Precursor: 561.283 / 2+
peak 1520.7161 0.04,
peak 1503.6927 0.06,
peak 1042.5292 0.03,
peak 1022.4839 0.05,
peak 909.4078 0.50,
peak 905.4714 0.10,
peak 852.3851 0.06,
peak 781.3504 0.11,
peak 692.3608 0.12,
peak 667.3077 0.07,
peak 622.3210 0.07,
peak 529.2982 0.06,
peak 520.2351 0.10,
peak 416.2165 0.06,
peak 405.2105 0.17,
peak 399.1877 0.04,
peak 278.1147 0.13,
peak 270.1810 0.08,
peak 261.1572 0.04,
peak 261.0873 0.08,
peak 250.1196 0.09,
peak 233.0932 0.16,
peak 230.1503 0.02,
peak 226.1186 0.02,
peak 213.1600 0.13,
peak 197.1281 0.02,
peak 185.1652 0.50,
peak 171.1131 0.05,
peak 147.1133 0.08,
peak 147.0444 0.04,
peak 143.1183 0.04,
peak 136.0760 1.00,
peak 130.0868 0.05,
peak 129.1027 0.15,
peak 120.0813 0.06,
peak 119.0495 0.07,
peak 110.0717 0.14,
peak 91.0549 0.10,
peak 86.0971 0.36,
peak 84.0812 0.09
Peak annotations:
mz,ion
147.11,y1
261.16,y2
405.21,y4
520.24,y5
667.31,y6
781.35,y7
852.39,y8
909.41,y9
1022.48,y10
213.16,b2
270.18,b3
129.10,y1-H2O
130.09,y1-NH3
185.17,a2
143.12,int(LG-CO)
171.11,int(LG)
84.08,immonium K-NH3
86.10,immonium L/I
120.08,immonium F
Candidate peptides:
1. VLGANFDGSNK | very high, 99%
PTMs: none; Formula: C48H76N14O17; Calculated mass: 1120.5513 Da; Share of listed intensity explained: 52%; Bond coverage: 9 of 10; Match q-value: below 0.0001; Source protein: Catalase-peroxidase (katG, A0AA44WD45); Measured neutral mass: 1120.551 Da

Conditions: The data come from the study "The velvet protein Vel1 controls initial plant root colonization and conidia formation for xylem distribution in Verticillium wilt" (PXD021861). Species sampled: Verticillium dahliae JR2. The study characterises the four velvet proteins of the plant-pathogenic fungus Verticillium dahliae (Vel1, Vel2, Vel3, Vos1) in development, secondary metabolism and tomato infection. For the proteomics part, GFP-tagged velvet proteins were affinity-purified from vegetative mycelium with GFP-Trap beads and compared with free GFP and wild-type controls to find interaction partners. Experimental condition: strain: JR2; material: mycelium; medium: potato dextrose medium; time: 72 h growth; extract: GFP-Trap affinity pull-down. Peptides were generated by digestion with trypsin. The mass spectrometer used for acquisition was Q Exactive HF. Fragment m/z values are singly charged equivalents where a charge could be assigned, and as recorded otherwise.